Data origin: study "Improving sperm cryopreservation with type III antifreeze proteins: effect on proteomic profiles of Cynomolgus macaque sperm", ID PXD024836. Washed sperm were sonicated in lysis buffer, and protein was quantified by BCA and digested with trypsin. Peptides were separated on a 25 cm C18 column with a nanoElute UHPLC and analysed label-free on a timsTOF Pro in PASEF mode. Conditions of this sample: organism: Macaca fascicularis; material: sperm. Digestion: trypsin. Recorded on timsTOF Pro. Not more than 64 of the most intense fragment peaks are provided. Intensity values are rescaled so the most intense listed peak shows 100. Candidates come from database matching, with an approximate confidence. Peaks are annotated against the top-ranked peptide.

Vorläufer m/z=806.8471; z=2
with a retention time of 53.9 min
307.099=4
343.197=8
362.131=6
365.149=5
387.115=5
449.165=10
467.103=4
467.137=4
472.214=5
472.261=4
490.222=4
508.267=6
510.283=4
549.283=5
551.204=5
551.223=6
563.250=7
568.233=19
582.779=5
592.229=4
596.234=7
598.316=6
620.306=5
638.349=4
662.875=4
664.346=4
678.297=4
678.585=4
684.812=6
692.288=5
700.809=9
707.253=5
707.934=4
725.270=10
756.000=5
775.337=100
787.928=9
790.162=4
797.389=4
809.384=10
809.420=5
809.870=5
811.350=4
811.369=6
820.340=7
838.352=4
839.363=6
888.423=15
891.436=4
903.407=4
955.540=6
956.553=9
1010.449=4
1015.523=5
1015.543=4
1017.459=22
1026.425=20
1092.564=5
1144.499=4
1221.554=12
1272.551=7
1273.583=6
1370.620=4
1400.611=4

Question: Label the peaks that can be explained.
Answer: y6 = 678.297 | y7 +P = 775.337 | y8 +I = 888.423 | y9 +E = 1017.459 | y10++ +F = 582.779 | y11 +G = 1221.554 | y12++ +F = 684.812 | b4 = 449.165 | b5 +F = 596.234 | b6 +E = 725.270 | b7 +I = 838.352 | b6-H2O = 707.253 | b7-H2O = 820.340 | a5 = 568.233

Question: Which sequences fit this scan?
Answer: DEFGFEIPDTDAEK, 99%